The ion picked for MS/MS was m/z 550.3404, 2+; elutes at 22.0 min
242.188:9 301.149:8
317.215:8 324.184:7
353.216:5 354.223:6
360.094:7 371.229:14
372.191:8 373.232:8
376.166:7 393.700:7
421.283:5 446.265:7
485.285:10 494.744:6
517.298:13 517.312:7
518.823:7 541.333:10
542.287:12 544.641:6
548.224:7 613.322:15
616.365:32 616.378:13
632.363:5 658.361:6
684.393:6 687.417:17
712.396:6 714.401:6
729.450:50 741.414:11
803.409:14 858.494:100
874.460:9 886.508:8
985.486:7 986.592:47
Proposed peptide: LKELVAEAVK
Confidence: very high, 99%
Bonds covered: 7 of 9
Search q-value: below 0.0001
Source protein: Pyrroline-5-carboxylate reductase (proC, Q578R1)
Location: 250-259
Peak assignments:
242.19	b2+
317.22	y3+
353.22	b3-H2O+
371.23	b3+
446.27	y4+
485.29	y9-NH3++
517.30	y5+
541.33	precursor-H2O++
616.37	y6+
729.45	y7+
858.49	y8+
986.59	y9+

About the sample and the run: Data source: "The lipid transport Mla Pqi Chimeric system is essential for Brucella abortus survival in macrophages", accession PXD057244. The sample was obtained from Brucella abortus. Experimental condition: material: cell lysate; extract: Strep-tag affinity pull-down of MpcA (MagStrep XT beads). Enzyme: trypsin. Recorded on timsTOF Pro.